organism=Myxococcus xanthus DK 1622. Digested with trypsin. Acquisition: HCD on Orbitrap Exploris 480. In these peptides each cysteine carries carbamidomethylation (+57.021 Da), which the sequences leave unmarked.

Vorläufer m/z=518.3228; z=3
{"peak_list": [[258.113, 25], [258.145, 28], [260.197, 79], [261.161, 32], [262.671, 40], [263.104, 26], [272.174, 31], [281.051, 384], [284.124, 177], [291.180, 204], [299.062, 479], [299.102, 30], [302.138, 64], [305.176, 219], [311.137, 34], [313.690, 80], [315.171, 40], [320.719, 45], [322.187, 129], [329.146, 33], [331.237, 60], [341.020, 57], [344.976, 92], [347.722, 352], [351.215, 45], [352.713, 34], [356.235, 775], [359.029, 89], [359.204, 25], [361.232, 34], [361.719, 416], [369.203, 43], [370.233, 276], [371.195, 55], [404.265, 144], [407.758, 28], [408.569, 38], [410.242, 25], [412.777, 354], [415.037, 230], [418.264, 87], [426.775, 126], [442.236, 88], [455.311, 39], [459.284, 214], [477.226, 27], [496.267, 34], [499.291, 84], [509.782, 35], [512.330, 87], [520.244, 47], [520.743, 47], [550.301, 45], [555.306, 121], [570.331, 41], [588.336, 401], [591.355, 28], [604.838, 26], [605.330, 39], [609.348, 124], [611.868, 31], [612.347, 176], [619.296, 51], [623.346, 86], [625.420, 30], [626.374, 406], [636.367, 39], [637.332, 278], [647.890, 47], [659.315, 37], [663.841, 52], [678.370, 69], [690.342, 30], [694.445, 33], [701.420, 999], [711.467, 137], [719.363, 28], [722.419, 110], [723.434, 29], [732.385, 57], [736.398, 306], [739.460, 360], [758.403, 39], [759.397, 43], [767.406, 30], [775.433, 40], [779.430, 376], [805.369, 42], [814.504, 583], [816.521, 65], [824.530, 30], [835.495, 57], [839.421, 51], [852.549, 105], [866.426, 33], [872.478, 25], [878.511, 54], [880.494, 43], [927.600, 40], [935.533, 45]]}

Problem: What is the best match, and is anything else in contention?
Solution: RKGLGNILLEQALK [confident, 99%]

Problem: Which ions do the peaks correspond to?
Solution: y2 260.197, b6-NH3 2+ 305.176, int. EQA-H2O 311.137, b6 2+ 313.690, int. EQA 329.146, y3 331.237, y6 2+ 351.215, b7-H2O 2+ 361.232, b7-NH3 2+ 361.719, b7 2+ 370.233, int. LEQ 371.195, y7 2+ 407.758, b8-NH3 2+ 418.264, b8 2+ 426.775, b4 455.311, b5 512.330, y5-H2O 570.331, y5 588.336, b6-NH3 609.348, b11 2+ 611.868, b6 626.374, y6 701.420, a7 711.467, b7 739.460, y7 814.504, b8 852.549, y8 927.600
Looks chimeric with: DSVVSIDFR, charge 2, m/z 519.26; its peaks: b3 302.138, y2 322.187, y4 550.301, y5 637.332, y6 736.398